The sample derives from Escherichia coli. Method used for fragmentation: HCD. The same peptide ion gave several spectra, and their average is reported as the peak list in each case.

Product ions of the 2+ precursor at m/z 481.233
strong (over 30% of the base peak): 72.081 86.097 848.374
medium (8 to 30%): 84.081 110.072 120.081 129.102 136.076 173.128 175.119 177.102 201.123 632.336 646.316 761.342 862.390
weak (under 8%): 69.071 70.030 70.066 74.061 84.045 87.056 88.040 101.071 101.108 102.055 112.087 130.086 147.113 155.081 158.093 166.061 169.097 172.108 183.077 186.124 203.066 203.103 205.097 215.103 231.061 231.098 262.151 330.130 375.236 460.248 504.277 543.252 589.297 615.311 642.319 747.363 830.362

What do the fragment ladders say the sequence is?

The neutral mass of the precursor (m/z 481.233, 2+) is 960.451 Da.

Reading from the C-terminal end, the y series starts at water plus a proton (19.018):
y1 175.119: +156.101 = R
y2 262.151: +87.032 = S
y3 375.236: +113.085 = L/I
y4 504.277: +129.041 = E
y5 632.336: +128.059 = Q
y6 747.363: +115.027 = D
y7 862.390: +115.027 = tentatively D
Spacing between the final y ion and MH+: 99.07 = V

b series | from N-terminus | start H+ (1.007):
b2 215.103: +214.096 = a mass that would fit D + V
b3 330.130: +115.027 = D

Sequence with mass gaps: V[115.027]DQELSR. Any L could be I.

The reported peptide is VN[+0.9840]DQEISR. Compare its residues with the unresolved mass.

N[+0.9840] weighs 115.027, for the gap of 115.027.
The whole peptide comes to 960.451 Da, against 960.451 measured.

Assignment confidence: 0.99
Peak assignments: 86.097 [immonium L/I], 72.081 [immonium V], 862.390 [y7], 173.128 [internal IS-CO], 175.119 [y1], 201.123 [internal IS], 632.336 [y5], 747.363 [y6], 504.277 [y4], 262.151 [y2], 375.236 [y3], 101.071 [immonium Q], 215.103 [b2], 84.045 [immonium E-H2O], 102.055 [immonium E], 88.040 [immonium D], 615.311 [y5-NH3], 203.066 [internal N[+0.9840]D-CO], 330.130 [b3], 112.087 [immonium R-NH3], 231.061 [internal N[+0.9840]D], 158.093 [y1-NH3]